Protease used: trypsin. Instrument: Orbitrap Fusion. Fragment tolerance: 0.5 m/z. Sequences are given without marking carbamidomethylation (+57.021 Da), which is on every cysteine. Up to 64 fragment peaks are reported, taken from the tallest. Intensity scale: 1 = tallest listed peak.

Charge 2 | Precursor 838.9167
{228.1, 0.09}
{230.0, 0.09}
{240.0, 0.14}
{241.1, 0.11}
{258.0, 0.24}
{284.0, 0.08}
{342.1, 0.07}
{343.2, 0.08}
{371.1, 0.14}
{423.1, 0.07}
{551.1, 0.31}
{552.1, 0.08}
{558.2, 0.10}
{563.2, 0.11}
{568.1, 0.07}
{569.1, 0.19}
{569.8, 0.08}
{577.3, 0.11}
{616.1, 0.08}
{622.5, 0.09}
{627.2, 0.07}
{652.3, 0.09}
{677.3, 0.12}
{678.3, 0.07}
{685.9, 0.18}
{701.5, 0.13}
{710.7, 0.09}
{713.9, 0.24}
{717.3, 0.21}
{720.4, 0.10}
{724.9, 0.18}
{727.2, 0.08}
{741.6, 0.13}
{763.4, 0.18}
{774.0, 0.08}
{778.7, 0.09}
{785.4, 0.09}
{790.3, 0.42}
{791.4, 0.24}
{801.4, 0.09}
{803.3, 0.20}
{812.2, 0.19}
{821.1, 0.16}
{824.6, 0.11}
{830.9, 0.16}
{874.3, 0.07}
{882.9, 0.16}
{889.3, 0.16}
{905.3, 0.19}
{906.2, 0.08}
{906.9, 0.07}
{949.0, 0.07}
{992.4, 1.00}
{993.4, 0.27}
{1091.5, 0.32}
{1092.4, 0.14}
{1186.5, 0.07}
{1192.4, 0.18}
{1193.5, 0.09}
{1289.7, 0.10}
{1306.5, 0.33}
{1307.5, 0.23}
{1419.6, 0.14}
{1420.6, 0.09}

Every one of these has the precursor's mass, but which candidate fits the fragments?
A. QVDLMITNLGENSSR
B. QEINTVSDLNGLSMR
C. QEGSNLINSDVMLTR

QEINTVSDLNGLSMR, choice B. b and y ions matched in the spectrum: 4 for A, 12 for B and 4 for C.

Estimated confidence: 0.99
Ion assignments:
a2+: 230.0
b2-H2O+: 240.0
b2+: 258.0
a3+: 343.2
b3+: 371.1
a5+: 558.2
y5+: 563.2
b5-H2O+: 568.1
b5-NH3+: 569.1
y6+: 677.3
y6+ isotope: 678.3
y13-H2O++: 701.5
y7+: 790.3
y7+ isotope: 791.4
y8+: 905.3
y8+ isotope: 906.2
y9+: 992.4
y9+ isotope: 993.4
y10+: 1091.5
y10+ isotope: 1092.4
y11+: 1192.4
y11+ isotope: 1193.5
y12+: 1306.5
y12+ isotope: 1307.5
y13+: 1419.6
y13+ isotope: 1420.6